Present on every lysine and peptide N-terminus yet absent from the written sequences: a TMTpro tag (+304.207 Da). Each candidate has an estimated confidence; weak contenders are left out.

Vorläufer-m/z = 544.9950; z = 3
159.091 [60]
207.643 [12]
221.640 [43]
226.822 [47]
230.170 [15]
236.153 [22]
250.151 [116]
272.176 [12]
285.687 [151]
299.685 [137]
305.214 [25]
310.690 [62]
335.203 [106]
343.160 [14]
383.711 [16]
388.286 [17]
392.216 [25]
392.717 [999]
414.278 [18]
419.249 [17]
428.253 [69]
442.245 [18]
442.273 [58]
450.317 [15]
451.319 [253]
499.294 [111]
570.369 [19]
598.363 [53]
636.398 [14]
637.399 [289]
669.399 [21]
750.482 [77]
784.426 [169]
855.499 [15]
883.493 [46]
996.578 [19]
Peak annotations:
451.319,y1 +K
637.399,y2 +W
750.482,y3 +L
442.273,b1 +H
221.640,b1++
499.294,b2 +G
250.151,b2++
598.363,b3 +V
299.685,b3++
669.399,b4 +A
335.203,b4++
784.426,b5 +D
392.717,b5++
883.493,b6 +V
996.578,b7 +L
310.690,y2-NH3++
383.711,b5-H2O++
414.278,a1
570.369,a3
855.499,a6
343.160,internal GVAD
159.091,immonium W
305.214,cleaved tag
Call: HGVADVLWK
Estimated probability: 0.99
Chemical formula: C64[13C]14H123N15[15N]4O18
Monoisotopic mass: 1631.9645 Da
Precursor error: -0.8 ppm
Neutral mass: 1631.963 Da

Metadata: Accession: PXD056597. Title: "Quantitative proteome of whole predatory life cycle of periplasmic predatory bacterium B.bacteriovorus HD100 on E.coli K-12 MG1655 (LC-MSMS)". The sample under study is from Bdellovibrio bacteriovorus HD100. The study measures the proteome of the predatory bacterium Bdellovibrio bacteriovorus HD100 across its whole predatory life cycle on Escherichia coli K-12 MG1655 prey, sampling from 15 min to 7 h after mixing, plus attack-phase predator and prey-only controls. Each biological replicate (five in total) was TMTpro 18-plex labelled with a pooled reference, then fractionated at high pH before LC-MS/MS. The proteins were cleaved with trypsin. The measurements were made on Orbitrap Fusion Lumos.